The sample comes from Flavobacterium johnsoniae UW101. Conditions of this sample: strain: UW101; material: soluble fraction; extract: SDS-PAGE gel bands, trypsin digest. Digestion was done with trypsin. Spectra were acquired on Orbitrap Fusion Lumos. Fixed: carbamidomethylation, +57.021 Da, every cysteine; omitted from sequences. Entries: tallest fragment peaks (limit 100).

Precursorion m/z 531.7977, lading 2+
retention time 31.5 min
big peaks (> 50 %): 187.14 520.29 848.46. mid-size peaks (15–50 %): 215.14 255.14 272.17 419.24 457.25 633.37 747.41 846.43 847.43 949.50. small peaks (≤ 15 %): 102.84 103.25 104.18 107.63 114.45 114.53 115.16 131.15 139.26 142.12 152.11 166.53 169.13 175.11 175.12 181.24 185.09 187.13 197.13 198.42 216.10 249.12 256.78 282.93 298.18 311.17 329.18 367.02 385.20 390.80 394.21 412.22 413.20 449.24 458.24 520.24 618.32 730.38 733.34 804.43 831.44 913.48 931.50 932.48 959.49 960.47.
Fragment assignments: 848.46 y7; 187.14 a2; 520.29 y4; 949.50 y8; 215.14 b2; 747.41 y6; 633.37 y5; 419.24 y3; 272.17 y2; 255.14 y2-NH3; 216.10 int(TN); 197.13 b2-H2O; 175.12 y1; 298.18 b3-H2O; 831.44 y7-NH3; 932.48 y8-NH3; 730.38 y6-NH3; 329.18 int(TNL); 413.20 b4-NH3; 311.17 int(TNL-H2O); 931.50 y8-H2O; 412.22 b4-H2O; 249.12 int(TF)
Rank 1: ITTNLTFPR, firm
Modified residues: none
Precursor error: -5.7 ppm
Explained intensity: 73%
Bond coverage: 8 of 8
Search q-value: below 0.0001
Observed mass: 1061.581 Da